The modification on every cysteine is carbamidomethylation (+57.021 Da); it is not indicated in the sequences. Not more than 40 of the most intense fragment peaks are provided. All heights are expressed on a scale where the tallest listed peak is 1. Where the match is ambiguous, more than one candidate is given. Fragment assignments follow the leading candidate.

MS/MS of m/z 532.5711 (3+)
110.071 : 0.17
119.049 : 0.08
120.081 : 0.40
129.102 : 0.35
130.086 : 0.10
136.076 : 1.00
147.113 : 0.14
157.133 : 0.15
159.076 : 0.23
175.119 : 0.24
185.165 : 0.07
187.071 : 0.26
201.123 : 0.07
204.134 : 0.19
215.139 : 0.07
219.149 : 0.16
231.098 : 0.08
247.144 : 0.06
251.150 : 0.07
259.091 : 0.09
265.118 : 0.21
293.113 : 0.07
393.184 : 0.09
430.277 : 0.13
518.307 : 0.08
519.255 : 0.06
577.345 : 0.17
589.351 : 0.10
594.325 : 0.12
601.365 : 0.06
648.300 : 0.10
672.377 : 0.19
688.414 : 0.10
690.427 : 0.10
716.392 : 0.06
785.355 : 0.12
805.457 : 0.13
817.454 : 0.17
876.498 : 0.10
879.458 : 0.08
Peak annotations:
- imm. Y, 136.076
- imm. F, 120.081
- y1-H2O, 129.102
- a2, 265.118
- y2, 204.134
- imm. H, 110.071
- y1, 147.113
- y6, 785.355
- y1-NH3, 130.086
- y5, 648.300
- int EE, 259.091
- y6^2, 393.184
- int EE-CO, 231.098
- b2, 293.113
- y4, 519.255
Proposed peptide: YEEELFHEWEGK (99%)
Elemental formula: C74H98N16O24
Monoisotopic mass: 1594.6940 Da
Mass error: -1.6 ppm
Share of listed intensity explained: 51%
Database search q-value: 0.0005
Likely co-fragmented peptide: DAADLFGVVR, 2+, precursor 531.78. Ions: y1 175.119, b2 187.071, y4 430.277, y5 577.345, y6 690.427, y7 805.457

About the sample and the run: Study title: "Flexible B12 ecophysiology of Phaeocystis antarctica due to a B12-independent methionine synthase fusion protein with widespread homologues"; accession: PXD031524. Species: Phaeocystis antarctica. Proteolysis: trypsin. What were the spectra measured on? Q Exactive.